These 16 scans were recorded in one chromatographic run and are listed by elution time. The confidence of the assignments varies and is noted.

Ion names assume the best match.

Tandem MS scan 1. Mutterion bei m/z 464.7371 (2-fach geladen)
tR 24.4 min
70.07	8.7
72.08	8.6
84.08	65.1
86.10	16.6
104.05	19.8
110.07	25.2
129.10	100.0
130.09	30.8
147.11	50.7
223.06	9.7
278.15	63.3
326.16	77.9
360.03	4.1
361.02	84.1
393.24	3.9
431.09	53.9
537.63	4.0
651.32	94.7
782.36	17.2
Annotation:
m/z 147.11: y1 +K
m/z 278.15: y2 +M
m/z 393.24: b3 +RVH
m/z 651.32: b5 +EE
m/z 326.16: b5^2
m/z 782.36: b6 +M
m/z 129.10: y1-18
m/z 130.09: y1-17
m/z 72.08: imm. V
m/z 84.08: imm. K-17
m/z 104.05: imm. M
m/z 110.07: imm. H
First choice: RVHEEMK, moderate, 80%
Observed mass: 927.460 Da

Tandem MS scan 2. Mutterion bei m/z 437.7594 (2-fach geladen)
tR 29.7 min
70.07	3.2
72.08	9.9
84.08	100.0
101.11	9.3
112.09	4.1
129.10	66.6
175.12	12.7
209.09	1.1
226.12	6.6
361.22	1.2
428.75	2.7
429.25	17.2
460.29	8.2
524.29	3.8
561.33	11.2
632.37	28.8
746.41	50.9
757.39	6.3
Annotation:
m/z 175.12: y1 +R
m/z 361.22: y3 +SV
m/z 460.29: y4 +V
m/z 561.33: y5 +T
m/z 632.37: y6 +A
m/z 746.41: y7 +N
m/z 226.12: b2-17
m/z 101.11: a1
m/z 428.75: precursor-18^2
m/z 429.25: precursor-17^2
m/z 72.08: imm. V
m/z 84.08: imm. K-17
m/z 112.09: imm. R-17
First choice: KNATVSVR, very strong, 99%
PTMs: none
Chemical formula: C36H67N13O12
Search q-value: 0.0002
Protein: DUF2333 family protein (PP_0564, Q88QD0)
Protein's organism: Pseudomonas putida
Observed mass: 873.504 Da
Order not fixed by the main ion series: S6-V7

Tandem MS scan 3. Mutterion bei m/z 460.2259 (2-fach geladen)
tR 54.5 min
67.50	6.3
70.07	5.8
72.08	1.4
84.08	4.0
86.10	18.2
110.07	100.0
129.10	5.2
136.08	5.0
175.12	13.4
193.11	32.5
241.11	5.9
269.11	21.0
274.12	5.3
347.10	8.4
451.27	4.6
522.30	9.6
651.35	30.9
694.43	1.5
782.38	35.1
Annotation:
m/z 175.12: y1 +R
m/z 522.30: y4 +ALY
m/z 651.35: y5 +E
m/z 782.38: y6 +M
m/z 269.11: b2 +HM
m/z 241.11: a2
m/z 86.10: imm. L/I
m/z 110.07: imm. H
m/z 136.08: imm. Y
First choice: HMEALYR, very strong, 99%
PTMs: none
Chemical formula: C40H62N12O11S
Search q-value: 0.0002
Protein: Dihydropteroate synthase (folP, Q88DV2)
Protein's organism: Pseudomonas putida
Observed mass: 918.437 Da
Order not fixed by the main ion series: A4-Y6

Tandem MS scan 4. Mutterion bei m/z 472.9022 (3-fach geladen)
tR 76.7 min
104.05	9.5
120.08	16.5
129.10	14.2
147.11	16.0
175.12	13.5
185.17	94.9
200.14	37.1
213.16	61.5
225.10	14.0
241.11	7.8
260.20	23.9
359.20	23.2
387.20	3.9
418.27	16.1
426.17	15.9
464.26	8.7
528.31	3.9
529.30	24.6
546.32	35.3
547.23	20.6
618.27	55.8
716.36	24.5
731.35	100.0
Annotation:
m/z 147.11: y1 +K
m/z 260.20: y2 +L
m/z 418.27: y4 +AS
m/z 546.32: y5 +Q
m/z 225.10: b2 +SH
m/z 426.17: b4 +NS
m/z 129.10: y1-18
m/z 528.31: y5-18
m/z 529.30: y5-17
m/z 104.05: imm. M
First choice: SHNSMNSLQASLK, very strong, 99%
PTMs: none
Chemical formula: C57H97N19O21S
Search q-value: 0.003
Protein: Imelysin-like domain-containing protein (PP_0909, Q88PE1)
Protein's organism: Pseudomonas putida
Observed mass: 1415.685 Da
Order not fixed by the main ion series: S1-H2, N3-S4, M5-L8, A10-S11

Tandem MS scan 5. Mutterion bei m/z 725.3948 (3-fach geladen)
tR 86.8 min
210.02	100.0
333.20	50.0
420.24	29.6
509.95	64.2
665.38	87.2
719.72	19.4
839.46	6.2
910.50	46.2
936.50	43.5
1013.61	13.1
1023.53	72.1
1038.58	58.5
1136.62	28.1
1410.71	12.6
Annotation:
m/z 665.38: y5
m/z 333.20: y5^2
m/z 936.50: y8 +GDV
m/z 1023.53: y9 +S
m/z 1136.62: y10 +L
m/z 839.46: b8
m/z 420.24: b8^2
m/z 910.50: b9 +A
m/z 1038.58: b10 +Q
m/z 1410.71: b14
m/z 719.72: precursor-17^3
First choice: LVRDGINAAQLSGDVPQHKR, strong, 90%
PTMs: none
Chemical formula: C92H156N32O29
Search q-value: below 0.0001
Protein: ATP-dependent RNA helicase RhlB (rhlB, Q88NB7)
Protein's organism: Pseudomonas putida
Observed mass: 2173.163 Da
Order not fixed by the main ion series: L1-A8, G13-D14, P16-R20

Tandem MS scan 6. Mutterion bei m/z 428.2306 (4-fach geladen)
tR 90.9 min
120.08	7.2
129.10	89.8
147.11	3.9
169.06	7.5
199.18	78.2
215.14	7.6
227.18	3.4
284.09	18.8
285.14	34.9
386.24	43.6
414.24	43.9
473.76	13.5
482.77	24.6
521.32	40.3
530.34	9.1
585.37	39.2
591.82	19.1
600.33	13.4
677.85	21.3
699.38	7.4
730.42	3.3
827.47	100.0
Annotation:
m/z 147.11: y1 +K
m/z 530.34: y4 +NIR
m/z 730.42: y6 +AE
m/z 827.47: y7 +P
m/z 414.24: y7^2
m/z 482.77: y8^2 +H
m/z 591.82: y10^2 +AF
m/z 677.85: y12^2 +GD
m/z 227.18: b2 +LI
m/z 129.10: y1-18
m/z 473.76: y8-18^2
m/z 199.18: a2
m/z 285.14: int. FH
m/z 120.08: imm. F
First choice: LIEGDAFHPAENIRK, very strong, 99%
PTMs: none
Chemical formula: C76H120N22O23
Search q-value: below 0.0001
Protein: Gluconokinase (gnuK, Q88HE4)
Protein's organism: Pseudomonas putida
Observed mass: 1708.893 Da
Order not fixed by the main ion series: G4-D5, A6-F7, A10-E11, N12-R14

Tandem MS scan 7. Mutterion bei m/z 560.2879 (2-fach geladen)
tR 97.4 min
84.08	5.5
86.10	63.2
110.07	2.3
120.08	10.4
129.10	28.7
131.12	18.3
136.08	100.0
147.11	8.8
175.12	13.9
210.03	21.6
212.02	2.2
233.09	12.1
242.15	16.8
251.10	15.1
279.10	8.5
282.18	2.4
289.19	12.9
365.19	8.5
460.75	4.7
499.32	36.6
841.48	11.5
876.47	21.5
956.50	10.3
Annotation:
m/z 147.11: y1 +K
m/z 289.19: y3 +AA
m/z 499.32: y5 +PI
m/z 841.48: y8 +DNL
m/z 956.50: y9 +D
m/z 279.10: b2 +YD
m/z 129.10: y1-18
m/z 251.10: a2
m/z 282.18: int. PIA
m/z 84.08: imm. K-17
m/z 86.10: imm. L/I
m/z 136.08: imm. Y
First choice: YDDNLPIAAK, very strong, 99%
PTMs: none
Chemical formula: C50H78N12O17
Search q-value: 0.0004
Protein: RNA helicase (hrpA, Q88EC0)
Protein's organism: Pseudomonas putida
Observed mass: 1118.561 Da
Order not fixed by the main ion series: D3-L5, P6-I7

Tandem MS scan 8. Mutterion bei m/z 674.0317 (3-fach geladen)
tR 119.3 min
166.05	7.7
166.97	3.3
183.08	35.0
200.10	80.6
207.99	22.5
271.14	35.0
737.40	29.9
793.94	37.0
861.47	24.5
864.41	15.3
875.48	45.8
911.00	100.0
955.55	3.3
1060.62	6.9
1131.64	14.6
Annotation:
m/z 861.47: y8
m/z 1060.62: y10 +AK
m/z 1131.64: y11 +A
m/z 737.40: y14^2 +NEV
m/z 793.94: y15^2 +I
m/z 875.48: y16^2 +Y
m/z 911.00: y17^2 +A
m/z 200.10: b2 +AQ
m/z 271.14: b3 +A
m/z 183.08: b2-17
First choice: AQAYINEVAAKGETIASRK, strong, 90%
PTMs: none
Chemical formula: C87H146N26O29
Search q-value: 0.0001
Protein: Transketolase (tktA, Q88D62)
Protein's organism: Pseudomonas putida
Observed mass: 2019.073 Da
Order not fixed by the main ion series: A1-Q2, N6-V8, A10-K11, G12-K19

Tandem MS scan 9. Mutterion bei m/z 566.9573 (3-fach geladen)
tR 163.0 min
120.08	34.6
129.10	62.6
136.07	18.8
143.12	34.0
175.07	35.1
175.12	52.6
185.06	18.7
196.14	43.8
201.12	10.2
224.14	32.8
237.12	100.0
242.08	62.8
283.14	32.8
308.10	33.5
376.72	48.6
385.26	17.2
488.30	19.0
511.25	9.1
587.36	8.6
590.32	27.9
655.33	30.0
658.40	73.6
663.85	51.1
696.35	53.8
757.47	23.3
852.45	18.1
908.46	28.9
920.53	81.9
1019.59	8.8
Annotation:
m/z 175.12: y1 +R
m/z 488.30: y4 +GQK
m/z 587.36: y5 +V
m/z 658.40: y6 +A
m/z 757.47: y7 +V
m/z 920.53: y8 +Y
m/z 1019.59: y9 +V
m/z 590.32: y10^2 +C[+57.0215]
m/z 663.85: y11^2 +F
m/z 655.33: y11-17^2
m/z 185.06: b2-18
m/z 242.08: b3-18
m/z 175.07: a2
m/z 308.10: int. FC[+57.0215]
m/z 120.08: imm. F
m/z 136.07: imm. Y
First choice: DSGIFC[+57.0215]VYVAVGQKR, very strong, 99%
PTMs: carbamidomethylation on C6
Chemical formula: C75H119N21O22S
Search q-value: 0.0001
Protein: ATP synthase subunit alpha (atpA, Q88BX2)
Protein's organism: Pseudomonas putida
Observed mass: 1697.850 Da
Order not fixed by the main ion series: D1-I4, G12-K14

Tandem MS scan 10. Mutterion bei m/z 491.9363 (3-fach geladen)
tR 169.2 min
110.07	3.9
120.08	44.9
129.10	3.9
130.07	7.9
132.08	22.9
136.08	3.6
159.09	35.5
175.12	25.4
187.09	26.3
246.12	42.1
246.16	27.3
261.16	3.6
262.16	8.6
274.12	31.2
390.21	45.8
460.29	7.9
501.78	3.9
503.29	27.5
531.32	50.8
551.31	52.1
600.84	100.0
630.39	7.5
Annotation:
m/z 175.12: y1 +R
m/z 246.16: y2 +A
m/z 551.31: y9^2
m/z 600.84: y10^2 +V
m/z 274.12: b2 +SW
m/z 501.78: b8^2
m/z 246.12: a2
m/z 120.08: imm. F
m/z 159.09: imm. W
First choice: SWVVFNLRPEAR, strong, 90%
PTMs: none
Chemical formula: C68H104N20O17
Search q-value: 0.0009
Protein: Peptide ABC transporter, periplamic peptide-binding protein (PP_4146, Q88FF1)
Protein's organism: Pseudomonas putida
Observed mass: 1472.787 Da
Order not fixed by the main ion series: S1-W2, V4-R8, P9-E10

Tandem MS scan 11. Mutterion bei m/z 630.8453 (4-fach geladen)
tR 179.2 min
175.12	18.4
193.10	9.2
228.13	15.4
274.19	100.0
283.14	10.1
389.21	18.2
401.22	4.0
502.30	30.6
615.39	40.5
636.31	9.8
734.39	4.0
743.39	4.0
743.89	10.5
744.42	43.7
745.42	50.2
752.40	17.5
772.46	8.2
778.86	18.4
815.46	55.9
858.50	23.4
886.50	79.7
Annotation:
m/z 175.12: y1 +R
m/z 274.19: y2 +V
m/z 389.21: y3 +D
m/z 502.30: y4 +I
m/z 615.39: y5 +L
m/z 744.42: y6 +E
m/z 815.46: y7 +A
m/z 886.50: y8 +A
m/z 752.40: b14-18^2
m/z 228.13: int. LN
m/z 401.22: int. VVMA
First choice: QHKPVVMALNTQSSIAAELIDVR, strong, 90%
PTMs: none
Chemical formula: C109H186N32O34S
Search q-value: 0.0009
Protein: Aldolase/synthase (PP_1791, Q88LY5)
Protein's organism: Pseudomonas putida
Observed mass: 2519.352 Da
Order not fixed by the main ion series: Q1-I15

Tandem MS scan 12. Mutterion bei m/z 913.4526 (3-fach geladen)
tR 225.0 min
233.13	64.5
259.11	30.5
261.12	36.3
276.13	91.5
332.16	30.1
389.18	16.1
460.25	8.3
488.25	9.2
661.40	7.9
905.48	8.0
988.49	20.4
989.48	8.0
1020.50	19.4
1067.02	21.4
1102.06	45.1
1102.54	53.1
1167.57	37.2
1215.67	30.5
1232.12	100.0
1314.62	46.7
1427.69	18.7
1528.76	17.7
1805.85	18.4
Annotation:
m/z 661.40: y6
m/z 905.48: y8 +ED
m/z 1020.50: y9 +D
m/z 1167.57: y10 +F
m/z 1314.62: y11 +F
m/z 1427.69: y12 +L
m/z 1528.76: y13 +T
m/z 1805.85: y15 +NY
m/z 988.49: y17^2 +GI
m/z 1102.06: y20^2 +AGV
m/z 1232.12: y22^2 +PY
m/z 276.13: b2 +FQ
m/z 259.11: b2-17
m/z 233.13: int. PY-28
m/z 261.12: int. PY
m/z 332.16: int. PYA
m/z 389.18: int. QPY
m/z 488.25: int. PYAGV
First choice: FQPYAGVGINYTLFFDEDLSSARK, strong, 90%
PTMs: none
Chemical formula: C127H184N30O38
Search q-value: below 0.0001
Protein: Outer membrane protein OprG (oprG, Q88QI8)
Protein's organism: Pseudomonas putida
Observed mass: 2737.336 Da
Order not fixed by the main ion series: F1-Q2, P3-Y4, A5-V7, G8-I9, N10-Y11, E17-D18, L19-K24

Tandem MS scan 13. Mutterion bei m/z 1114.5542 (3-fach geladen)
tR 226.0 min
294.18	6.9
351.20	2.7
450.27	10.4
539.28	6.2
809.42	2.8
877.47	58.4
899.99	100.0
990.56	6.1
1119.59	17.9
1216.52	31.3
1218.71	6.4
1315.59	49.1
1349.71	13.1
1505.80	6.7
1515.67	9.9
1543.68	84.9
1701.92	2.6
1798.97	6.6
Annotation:
m/z 539.28: y4
m/z 877.47: y8
m/z 990.56: y9 +I
m/z 1119.59: y10 +E
m/z 1349.71: y12 +MV
m/z 1505.80: y14 +GV
m/z 1701.92: y16 +PV
m/z 1798.97: y17 +P
m/z 899.99: y17^2
m/z 1216.52: b11
m/z 1315.59: b12 +V
m/z 1543.68: b14 +PM
m/z 294.18: int. PPV
m/z 351.20: int. PPVG
m/z 450.27: int. PPVGV
First choice: AWGEVRDEGTDVPMPPVGVMVEIPAAVYQTK, strong, 90%
PTMs: none
Chemical formula: C149H233N37O46S2
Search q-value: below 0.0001
Protein: phosphoenolpyruvate--protein phosphotransferase (ptsP, Q88CN5)
Protein's organism: Pseudomonas putida
Observed mass: 3340.641 Da
Order not fixed by the main ion series: A1-D11, P13-M14, P16-V17, G18-V19, M20-V21, P24-V27, Y28-K31

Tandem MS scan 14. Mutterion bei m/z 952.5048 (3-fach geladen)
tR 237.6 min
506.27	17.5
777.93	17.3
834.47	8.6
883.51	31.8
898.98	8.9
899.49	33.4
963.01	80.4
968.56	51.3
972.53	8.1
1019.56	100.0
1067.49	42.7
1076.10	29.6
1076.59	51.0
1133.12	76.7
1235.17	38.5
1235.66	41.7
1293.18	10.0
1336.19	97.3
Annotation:
m/z 777.93: y14^2
m/z 834.47: y15^2 +L
m/z 898.98: y16^2 +E
m/z 963.01: y17^2 +Q
m/z 1019.56: y18^2 +L
m/z 1076.10: y19^2 +L
m/z 1133.12: y20^2 +N
m/z 1235.17: y22^2 +GF
m/z 1336.19: y24^2 +SD
First choice: AISDGFNLLQELSAVNRENQLTPIGR, weak, 45%; AISDGFNLLQELSAVNRENQLTPLGR, weak, 45%
The sequence fits with Ile and with Leu.
Observed mass: 2854.493 Da

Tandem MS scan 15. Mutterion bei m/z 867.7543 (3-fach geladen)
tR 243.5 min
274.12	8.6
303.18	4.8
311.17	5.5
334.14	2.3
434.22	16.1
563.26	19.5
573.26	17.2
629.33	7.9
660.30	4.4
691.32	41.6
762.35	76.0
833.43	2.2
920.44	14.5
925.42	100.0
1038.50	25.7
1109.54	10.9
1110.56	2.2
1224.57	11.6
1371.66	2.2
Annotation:
m/z 303.18: y2 +QR
m/z 434.22: y3 +M
m/z 563.26: y4 +E
m/z 691.32: y5 +Q
m/z 762.35: y6 +A
m/z 925.42: y7 +Y
m/z 1038.50: y8 +L
m/z 1109.54: y9 +A
m/z 1224.57: y10 +D
m/z 1371.66: y11 +F
m/z 833.43: b8
m/z 920.44: b9 +S
m/z 274.12: b3-18
m/z 311.17: int. PVN
m/z 334.14: int. FDA
m/z 573.26: int. PVNFD
m/z 629.33: int. PALM[+15.9949]LS
First choice: GSFPALM[+15.9949]LSPVNFDALYAQEMQR, very strong, 99%
PTMs: oxidation on M7
Chemical formula: C116H177N29O35S2
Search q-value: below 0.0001
Protein: Protein-export protein SecB (secB, Q88CX7)
Protein's organism: Pseudomonas putida
Observed mass: 2600.241 Da
Order not fixed by the main ion series: G1-L8, P10-N12, Q22-R23

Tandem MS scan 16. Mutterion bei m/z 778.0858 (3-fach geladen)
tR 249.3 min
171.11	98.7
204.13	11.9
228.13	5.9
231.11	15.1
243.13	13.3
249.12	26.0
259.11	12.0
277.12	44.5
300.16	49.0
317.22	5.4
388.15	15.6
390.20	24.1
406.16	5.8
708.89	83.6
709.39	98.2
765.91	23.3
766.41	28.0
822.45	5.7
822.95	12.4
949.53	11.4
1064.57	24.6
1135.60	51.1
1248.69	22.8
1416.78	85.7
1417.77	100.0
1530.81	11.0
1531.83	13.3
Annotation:
m/z 204.13: y2 +GK
m/z 317.22: y3 +L
m/z 949.53: y8
m/z 1064.57: y9 +D
m/z 1135.60: y10 +A
m/z 1248.69: y11 +L
m/z 1416.78: y13 +PA
m/z 708.89: y13^2
m/z 765.91: y14^2 +N
m/z 822.45: y15^2 +L
m/z 171.11: b2 +GI
m/z 300.16: b3 +E
m/z 228.13: int. LN
m/z 243.13: int. IE
m/z 249.12: int. EF-28
m/z 259.11: int. EF-18
m/z 277.12: int. EF
m/z 388.15: int. EFE-18
m/z 390.20: int. IEF
m/z 406.16: int. EFE
m/z 709.39: y13^2 isotope
m/z 766.41: y14^2 isotope
m/z 1417.77: y13 isotope
First choice: GIEFELLNPALADFDLEKLGK, very strong, 99%
PTMs: none
Chemical formula: C108H170N24O33
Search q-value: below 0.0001
Protein: Ribonucleoside-diphosphate reductase (nrdA, Q88NM8)
Protein's organism: Pseudomonas putida
Observed mass: 2331.236 Da
Order not fixed by the main ion series: G1-I2, F4-L6, P9-A10, F14-K18, G20-K21

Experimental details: The analysed material came from Pseudomonas putida KT2440. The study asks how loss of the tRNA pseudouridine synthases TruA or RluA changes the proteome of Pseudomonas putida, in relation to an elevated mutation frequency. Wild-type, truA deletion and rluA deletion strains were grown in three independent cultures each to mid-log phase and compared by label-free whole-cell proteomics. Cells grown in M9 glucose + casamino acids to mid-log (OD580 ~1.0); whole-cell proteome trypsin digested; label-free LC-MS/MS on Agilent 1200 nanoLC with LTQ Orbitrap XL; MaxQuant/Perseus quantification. Conditions of this sample: strain: PaW85 (KT2440 isogenic); material: whole cells; genotype: wild type; medium: M9 glucose + casamino acids; time: mid-log phase. Proteolysis: trypsin. Measured on LTQ Orbitrap XL.